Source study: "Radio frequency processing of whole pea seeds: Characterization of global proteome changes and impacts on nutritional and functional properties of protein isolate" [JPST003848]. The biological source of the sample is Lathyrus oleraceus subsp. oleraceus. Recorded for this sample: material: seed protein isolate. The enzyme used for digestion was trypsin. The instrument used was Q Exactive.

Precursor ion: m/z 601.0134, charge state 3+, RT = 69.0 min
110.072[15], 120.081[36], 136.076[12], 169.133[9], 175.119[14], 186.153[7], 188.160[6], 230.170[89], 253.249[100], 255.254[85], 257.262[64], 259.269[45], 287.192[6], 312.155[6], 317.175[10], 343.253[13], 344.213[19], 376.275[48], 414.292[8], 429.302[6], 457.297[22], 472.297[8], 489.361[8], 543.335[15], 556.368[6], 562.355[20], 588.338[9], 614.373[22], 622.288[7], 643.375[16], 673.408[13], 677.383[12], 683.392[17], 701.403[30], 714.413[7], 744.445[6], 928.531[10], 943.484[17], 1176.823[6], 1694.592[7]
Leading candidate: [+229.1629]-LEAASINPVDWK[+229.1629] - very strong, 99%
Calculated mass: 1800.0187 Da; Precursor error: -0.2 ppm; Intensity explained: 35%; Cleavages seen: 9 of 11; Order not shown by the fragments: I6-N7, P8-V9
Peak labels:
110.072[15] n/a, 120.081[36] n/a, 136.076[12] n/a, 169.133[9] n/a, 175.119[14] n/a, 186.153[7] n/a, 188.160[6] n/a, 230.170[89] intact tag, 253.249[100] n/a, 255.254[85] n/a, 257.262[64] n/a, 259.269[45] n/a, 287.192[6] n/a, 312.155[6] int. PVD, 317.175[10] n/a, 343.253[13] b1, 344.213[19] n/a, 376.275[48] y1, 414.292[8] n/a, 429.302[6] n/a, 457.297[22] n/a, 472.297[8] b2, 489.361[8] n/a, 543.335[15] b3, 556.368[6] n/a, 562.355[20] y2, 588.338[9] n/a, 614.373[22] b4, 622.288[7] n/a, 643.375[16] n/a, 673.408[13] a5, 677.383[12] y3, 683.392[17] b5-H2O, 701.403[30] b5, 714.413[7] n/a, 744.445[6] n/a, 928.531[10] b7, 943.484[17] n/a, 1176.823[6] n/a, 1694.592[7] n/a